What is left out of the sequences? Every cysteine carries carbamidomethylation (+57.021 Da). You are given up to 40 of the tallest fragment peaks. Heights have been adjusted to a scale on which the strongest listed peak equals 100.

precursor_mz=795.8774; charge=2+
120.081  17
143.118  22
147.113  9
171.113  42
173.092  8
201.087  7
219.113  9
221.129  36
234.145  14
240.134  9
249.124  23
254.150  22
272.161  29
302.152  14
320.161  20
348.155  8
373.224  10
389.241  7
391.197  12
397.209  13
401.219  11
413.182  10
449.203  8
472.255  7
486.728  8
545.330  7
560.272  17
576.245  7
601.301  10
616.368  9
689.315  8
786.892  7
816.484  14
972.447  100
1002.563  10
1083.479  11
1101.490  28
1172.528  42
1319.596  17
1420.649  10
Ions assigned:
147.113  y1 +K
234.145  y2 +S
397.209  y3 +Y
560.272  y4 +Y
689.315  y5 +E
972.447  y7 +PW
486.728  y7++
1101.490  y8 +E
1172.528  y9 +A
1319.596  y10 +F
1420.649  y11 +T
171.113  b2 +VA
272.161  b3 +T
1083.479  y8-H2O
254.150  b3-H2O
401.219  b4-H2O
472.255  b5-H2O
601.301  b6-H2O
143.118  a2
173.092  internal-AT
201.087  internal-AE
219.113  internal-FA
221.129  internal-TF-CO
249.124  internal-TF
302.152  internal-ATF-H2O
320.161  internal-ATF
348.155  internal-FAE
391.197  internal-ATFA
413.182  internal-EPW
449.203  internal-TFAE
576.245  internal-PWEY
120.081  imm F
Rank 1: VATFAEPWEYYSK
Match confidence: confident
Mods: none | Molecular formula: C77H103N15O22 | Mass error: +0.0 ppm | Matched intensity: 89% | Backbone bonds with an ion: 10 of 12 | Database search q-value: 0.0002 | Organism: Pristionchus pacificus | Neutral mass: 1589.740 Da | Residues whose order the peaks leave open: V1-A2, P7-W8

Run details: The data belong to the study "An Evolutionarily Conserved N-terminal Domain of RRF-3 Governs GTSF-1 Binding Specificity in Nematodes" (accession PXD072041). The study covers Caenorhabditis briggsae and Pristionchus pacificus. The study tests whether the nematode GTSF-1 binds the RNA-dependent RNA polymerase RRF-3, rather than PIWI, across nematode species, and maps the binding domain. Immunoprecipitation with mass spectrometry of GTSF-1 from gravid adult lysates of C. briggsae and P. pacificus was compared with rabbit IgG control pull-downs or gtsf-1 deletion animals, with 4 biological replicates. Recorded for this sample: material: whole animals (gravid adults); genotype: wild type; treatment: IgG control (rabbit IgG); time: adult; extract: immunoprecipitation. Proteins were cut into peptides with trypsin. Setup: Q Exactive Plus, HCD.